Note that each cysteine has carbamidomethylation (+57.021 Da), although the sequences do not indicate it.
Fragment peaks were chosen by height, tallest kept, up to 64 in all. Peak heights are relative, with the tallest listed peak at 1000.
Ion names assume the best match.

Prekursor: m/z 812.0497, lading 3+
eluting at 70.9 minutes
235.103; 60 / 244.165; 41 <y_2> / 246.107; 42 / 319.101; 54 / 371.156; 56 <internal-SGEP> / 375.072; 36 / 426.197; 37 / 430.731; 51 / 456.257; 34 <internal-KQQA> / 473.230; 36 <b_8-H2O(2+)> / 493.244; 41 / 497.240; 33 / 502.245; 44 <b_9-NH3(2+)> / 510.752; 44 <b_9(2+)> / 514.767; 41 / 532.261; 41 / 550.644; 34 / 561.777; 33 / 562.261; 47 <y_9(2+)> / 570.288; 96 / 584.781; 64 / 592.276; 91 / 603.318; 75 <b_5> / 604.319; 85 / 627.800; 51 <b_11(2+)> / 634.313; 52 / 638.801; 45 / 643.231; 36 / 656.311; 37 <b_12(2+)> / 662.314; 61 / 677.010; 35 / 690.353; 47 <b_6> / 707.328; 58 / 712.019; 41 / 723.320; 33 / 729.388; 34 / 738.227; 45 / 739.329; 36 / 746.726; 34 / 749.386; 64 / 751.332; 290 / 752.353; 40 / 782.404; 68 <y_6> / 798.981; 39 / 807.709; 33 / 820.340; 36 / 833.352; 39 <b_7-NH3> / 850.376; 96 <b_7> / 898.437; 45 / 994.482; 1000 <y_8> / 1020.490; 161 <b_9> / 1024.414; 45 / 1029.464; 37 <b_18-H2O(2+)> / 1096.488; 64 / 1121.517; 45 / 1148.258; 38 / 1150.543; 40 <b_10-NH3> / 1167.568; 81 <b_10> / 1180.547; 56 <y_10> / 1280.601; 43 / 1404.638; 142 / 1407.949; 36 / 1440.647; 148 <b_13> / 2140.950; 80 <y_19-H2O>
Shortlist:
- FKQQASCLGFSGEPDFLYDPK | 0.99
Formula: C111H160N26O34S; Calculated monoisotopic mass: 2433.1311 Da; Precursor mass error: -1.6 ppm; Bond coverage: 10 of 20; Measured neutral mass: 2433.127 Da; Residues the ladder does not order: F1-A5, L8-G9, P14-D15, F16-D19, P20-K21

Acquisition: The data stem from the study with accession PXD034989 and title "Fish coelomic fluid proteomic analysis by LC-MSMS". Enzyme: trypsin. Spectra from timsTOF Pro.